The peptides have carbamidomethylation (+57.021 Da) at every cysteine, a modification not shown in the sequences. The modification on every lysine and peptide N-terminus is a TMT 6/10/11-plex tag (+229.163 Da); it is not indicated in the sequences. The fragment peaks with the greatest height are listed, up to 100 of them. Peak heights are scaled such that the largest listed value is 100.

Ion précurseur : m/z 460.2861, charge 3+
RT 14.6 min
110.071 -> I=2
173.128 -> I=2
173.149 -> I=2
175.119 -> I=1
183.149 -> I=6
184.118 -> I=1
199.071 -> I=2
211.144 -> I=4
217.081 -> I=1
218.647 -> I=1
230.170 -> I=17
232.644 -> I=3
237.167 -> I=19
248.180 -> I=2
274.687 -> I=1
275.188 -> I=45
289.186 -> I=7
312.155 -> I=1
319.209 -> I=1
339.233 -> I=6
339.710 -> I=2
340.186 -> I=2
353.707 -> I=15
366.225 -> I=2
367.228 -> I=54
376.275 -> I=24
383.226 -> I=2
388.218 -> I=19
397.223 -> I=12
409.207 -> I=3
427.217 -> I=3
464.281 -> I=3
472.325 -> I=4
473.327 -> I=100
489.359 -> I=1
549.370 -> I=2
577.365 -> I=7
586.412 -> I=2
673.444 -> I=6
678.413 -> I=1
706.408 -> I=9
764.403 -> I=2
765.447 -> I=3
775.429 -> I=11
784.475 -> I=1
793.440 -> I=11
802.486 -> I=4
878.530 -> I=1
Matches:
1. HPLESLPK, probability 99%
Chemical formula: C58[13C]8H109N13[15N]2O16
Calculated mass: 1377.8386 Da
Mass error: -1.5 ppm
Bond coverage: 7 of 7
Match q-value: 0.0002
Protein match: Elongation factor 1-gamma-like protein (CTHT_0067860, G0SGX0)
Protein positions: 255-262
Taxon: Chaetomium thermophilum
Measured neutral mass: 1377.836 Da
Fragment annotation:
H immonium: 110.07
internal PL-CO: 183.15
b1++: 184.12
internal ES-H2O: 199.07
internal PL: 211.14
internal ES: 217.08
cleaved tag: 230.17
b2++: 232.64
y2++: 237.17
b3++: 289.19
a1: 339.23
internal PLE: 340.19
b4++: 353.71
b1: 367.23
y1: 376.28
b5-H2O++: 388.22
b5++: 397.22
internal PLES: 427.22
b2: 464.28
y2: 473.33
a3: 549.37
b3: 577.37
y3: 586.41
y4: 673.44
a4: 678.41
b4: 706.41
a5: 765.45
b5-H2O: 775.43
y5-H2O: 784.48
b5: 793.44
y5: 802.49

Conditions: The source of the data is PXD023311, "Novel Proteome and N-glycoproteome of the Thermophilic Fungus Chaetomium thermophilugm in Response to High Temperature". Sample from Thermochaetoides thermophila. Conditions of this sample: strain: CGMCC 3.17990; material: mycelium; medium: CCM medium; time: 3 days growth; temperature: 30, 50 and 55 °C mixed in one TMT set; fraction: 9. The protein sample was treated with trypsin for digestion. MS/MS on Q Exactive Plus, fragmentation by HCD.